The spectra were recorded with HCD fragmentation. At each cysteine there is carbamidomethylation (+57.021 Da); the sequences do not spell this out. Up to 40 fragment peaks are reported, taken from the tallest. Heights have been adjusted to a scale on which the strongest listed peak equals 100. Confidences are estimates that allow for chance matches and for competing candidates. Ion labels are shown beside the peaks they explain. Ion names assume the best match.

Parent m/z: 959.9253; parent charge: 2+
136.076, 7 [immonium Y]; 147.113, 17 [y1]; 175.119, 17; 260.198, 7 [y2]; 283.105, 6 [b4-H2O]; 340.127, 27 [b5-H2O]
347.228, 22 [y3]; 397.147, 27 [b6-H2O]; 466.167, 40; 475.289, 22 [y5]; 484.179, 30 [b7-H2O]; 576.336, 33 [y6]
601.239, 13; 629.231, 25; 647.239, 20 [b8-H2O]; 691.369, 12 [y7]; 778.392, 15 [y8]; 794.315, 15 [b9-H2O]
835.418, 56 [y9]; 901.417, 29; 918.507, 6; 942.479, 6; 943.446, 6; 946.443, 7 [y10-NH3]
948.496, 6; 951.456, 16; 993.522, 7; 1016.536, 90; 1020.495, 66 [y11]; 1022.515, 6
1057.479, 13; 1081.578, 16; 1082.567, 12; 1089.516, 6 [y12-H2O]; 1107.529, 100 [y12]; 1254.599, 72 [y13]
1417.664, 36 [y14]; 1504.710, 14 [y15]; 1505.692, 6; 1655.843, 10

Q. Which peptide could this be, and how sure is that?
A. EGGGGGSYFSGQGSDTGASLK
Posterior probability: 0.99

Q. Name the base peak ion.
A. m/z 1107.529 is assigned as y12, that is, the last 12 residues (SGQGSDTGASLK), charge 1+.